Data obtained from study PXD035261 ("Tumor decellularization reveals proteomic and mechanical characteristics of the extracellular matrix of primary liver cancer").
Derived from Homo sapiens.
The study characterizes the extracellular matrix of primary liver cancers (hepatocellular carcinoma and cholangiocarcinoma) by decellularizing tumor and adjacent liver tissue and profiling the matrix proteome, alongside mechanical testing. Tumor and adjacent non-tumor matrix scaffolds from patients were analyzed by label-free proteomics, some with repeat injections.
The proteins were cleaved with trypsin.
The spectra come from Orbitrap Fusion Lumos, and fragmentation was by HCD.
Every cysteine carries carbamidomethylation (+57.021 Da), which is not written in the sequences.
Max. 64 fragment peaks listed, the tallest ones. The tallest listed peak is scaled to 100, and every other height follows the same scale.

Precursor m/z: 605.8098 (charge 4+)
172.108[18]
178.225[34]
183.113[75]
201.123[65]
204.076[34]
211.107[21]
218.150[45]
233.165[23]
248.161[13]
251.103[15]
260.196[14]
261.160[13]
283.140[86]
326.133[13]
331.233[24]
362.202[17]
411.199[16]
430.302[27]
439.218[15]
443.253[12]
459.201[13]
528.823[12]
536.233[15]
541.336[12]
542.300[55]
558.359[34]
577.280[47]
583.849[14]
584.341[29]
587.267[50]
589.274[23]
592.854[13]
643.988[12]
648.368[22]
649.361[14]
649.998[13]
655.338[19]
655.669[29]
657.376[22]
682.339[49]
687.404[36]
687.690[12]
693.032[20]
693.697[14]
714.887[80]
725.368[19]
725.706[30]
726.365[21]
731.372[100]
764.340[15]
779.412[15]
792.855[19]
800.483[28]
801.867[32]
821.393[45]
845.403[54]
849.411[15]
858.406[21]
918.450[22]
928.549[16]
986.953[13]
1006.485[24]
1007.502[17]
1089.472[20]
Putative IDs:
1. EVDLKDYEDQ(+0.98)QKQLEQVIAK - 80%
2. EVDLKDYEDQQ(+0.98)KQLEQVIAK - 15%
From protein: Fibrinogen alpha chain (FGA, P02671)
Species: Homo sapiens
Measured neutral mass: 2419.210 Da
Ions assigned for the leading candidate: y2+ at 218.150, y3+ at 331.233, y4+ at 430.302, y5+ at 558.359, y6+ at 687.404, y7+ at 800.483, y8+ at 928.549, y9++ at 528.823, y10++ at 592.854, y11++ at 657.376, y12++ at 714.887, y13++ at 779.412, y15++ at 918.450, y16+++ at 655.338, y17+++ at 693.032, y18+++ at 731.372, y5-NH3+ at 541.336, y10-H2O++ at 583.849, y10-NH3++ at 584.341, y11-H2O++ at 648.368, b2-H2O+ at 211.107, b3-H2O+ at 326.133, b4-H2O+ at 439.218, b6-H2O+ at 682.339, b7-H2O+ at 845.403, b9-H2O+ at 1089.472, b13-H2O++ at 801.867, b14-H2O++ at 858.406, b16-H2O++ at 986.953, a2+ at 201.123, internal KDYE at 536.233, y16+++ iso1 at 655.669